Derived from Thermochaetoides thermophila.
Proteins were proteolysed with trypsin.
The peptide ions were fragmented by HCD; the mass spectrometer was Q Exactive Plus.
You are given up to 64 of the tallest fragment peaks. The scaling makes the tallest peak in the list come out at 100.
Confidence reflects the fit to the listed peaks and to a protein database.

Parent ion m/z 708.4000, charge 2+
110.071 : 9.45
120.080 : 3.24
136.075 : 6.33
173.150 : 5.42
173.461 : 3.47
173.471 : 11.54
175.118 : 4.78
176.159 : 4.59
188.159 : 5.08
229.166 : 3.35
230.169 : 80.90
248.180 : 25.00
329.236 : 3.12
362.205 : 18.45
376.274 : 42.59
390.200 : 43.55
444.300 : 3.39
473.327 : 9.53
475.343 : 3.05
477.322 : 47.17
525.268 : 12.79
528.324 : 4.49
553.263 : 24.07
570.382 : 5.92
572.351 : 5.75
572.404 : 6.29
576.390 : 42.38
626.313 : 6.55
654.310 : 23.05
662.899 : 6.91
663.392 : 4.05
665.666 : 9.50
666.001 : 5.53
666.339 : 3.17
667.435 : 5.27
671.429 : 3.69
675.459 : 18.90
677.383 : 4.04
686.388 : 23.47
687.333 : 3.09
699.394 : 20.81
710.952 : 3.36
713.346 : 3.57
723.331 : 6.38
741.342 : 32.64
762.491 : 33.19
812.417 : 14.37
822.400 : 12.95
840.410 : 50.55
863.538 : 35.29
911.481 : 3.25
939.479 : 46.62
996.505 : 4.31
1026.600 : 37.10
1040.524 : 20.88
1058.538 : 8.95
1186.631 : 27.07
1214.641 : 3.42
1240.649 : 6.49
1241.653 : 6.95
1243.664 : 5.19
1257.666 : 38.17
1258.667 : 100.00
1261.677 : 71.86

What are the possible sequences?
[+229.1629]-C[+57.0215]YTSVVTK[+229.1629]
Chance of being right: 0.99

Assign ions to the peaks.
m/z 376.274: y1
m/z 477.322: y2
m/z 576.390: y3
m/z 675.459: y4
m/z 762.491: y5
m/z 863.538: y6
m/z 1026.600: y7
m/z 390.200: b1
m/z 553.263: b2
m/z 654.310: b3
m/z 741.342: b4
m/z 840.410: b5
m/z 939.479: b6
m/z 1040.524: b7
m/z 723.331: b4-H2O
m/z 822.400: b5-H2O
m/z 362.205: a1
m/z 525.268: a2
m/z 626.313: a3
m/z 713.346: a4
m/z 812.417: a5
m/z 911.481: a6
m/z 699.394: prec-H2O²⁺
m/z 136.075: Imm-Y
m/z 230.169: cleaved tag

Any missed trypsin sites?
No site was missed.